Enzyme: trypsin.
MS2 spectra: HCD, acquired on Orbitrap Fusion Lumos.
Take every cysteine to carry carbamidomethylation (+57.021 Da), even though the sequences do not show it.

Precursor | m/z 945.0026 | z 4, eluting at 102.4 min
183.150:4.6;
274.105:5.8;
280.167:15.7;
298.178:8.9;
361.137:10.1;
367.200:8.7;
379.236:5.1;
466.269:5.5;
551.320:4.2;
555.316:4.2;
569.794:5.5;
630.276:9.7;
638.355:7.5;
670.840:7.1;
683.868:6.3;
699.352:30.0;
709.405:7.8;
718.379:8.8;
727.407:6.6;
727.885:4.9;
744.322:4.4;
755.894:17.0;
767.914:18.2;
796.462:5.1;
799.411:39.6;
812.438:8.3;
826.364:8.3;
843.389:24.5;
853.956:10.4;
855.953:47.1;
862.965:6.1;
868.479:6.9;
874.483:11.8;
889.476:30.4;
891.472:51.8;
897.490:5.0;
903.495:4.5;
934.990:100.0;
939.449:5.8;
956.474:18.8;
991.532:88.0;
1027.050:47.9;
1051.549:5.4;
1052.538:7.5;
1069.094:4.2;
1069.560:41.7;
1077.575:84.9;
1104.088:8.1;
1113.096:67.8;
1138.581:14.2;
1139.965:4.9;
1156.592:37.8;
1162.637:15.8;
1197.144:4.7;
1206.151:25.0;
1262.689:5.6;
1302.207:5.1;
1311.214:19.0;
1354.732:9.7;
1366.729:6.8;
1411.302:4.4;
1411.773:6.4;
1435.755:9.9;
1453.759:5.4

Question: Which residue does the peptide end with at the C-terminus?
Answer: Arginine, written R.

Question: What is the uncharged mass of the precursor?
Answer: The neutral mass is 3775.981 Da, from (m/z − 1.00728) × 4.

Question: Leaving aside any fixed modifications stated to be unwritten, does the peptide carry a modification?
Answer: None.

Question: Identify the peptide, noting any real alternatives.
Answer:
  SGESPTANVLLSPLSVATALSALSLGAEQRTESNIHR - high, 99%

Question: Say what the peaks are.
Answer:
- b3, 274.105
- internal LSP-H2O, 280.167
- internal LSP, 298.178
- b4, 361.137
- b7, 630.276
- y11(2+), 670.840
- y12(2+), 699.352
- b8, 744.322
- y13(2+), 755.894
- y14(2+), 799.411
- b9-NH3, 826.364
- b9, 843.389
- y15(2+), 855.953
- y25(3+), 874.483
- y16(2+), 891.472
- y26(3+), 903.495
- y17(2+), 934.990
- b10-NH3, 939.449
- b10, 956.474
- y18(2+), 991.532
- y19(2+), 1027.050
- b11-H2O, 1051.549
- b11-NH3, 1052.538
- b11, 1069.560
- y20(2+), 1077.575
- y21-H2O(2+), 1104.088
- y21(2+), 1113.096
- b12-H2O, 1138.581
- b12, 1156.592
- y22(2+), 1162.637
- y23-H2O(2+), 1197.144
- y23(2+), 1206.151
- y24(2+), 1262.689
- y25-H2O(2+), 1302.207
- y25(2+), 1311.214
- y26(2+), 1354.732
- b14, 1366.729
- b15-H2O, 1435.755
- b15, 1453.759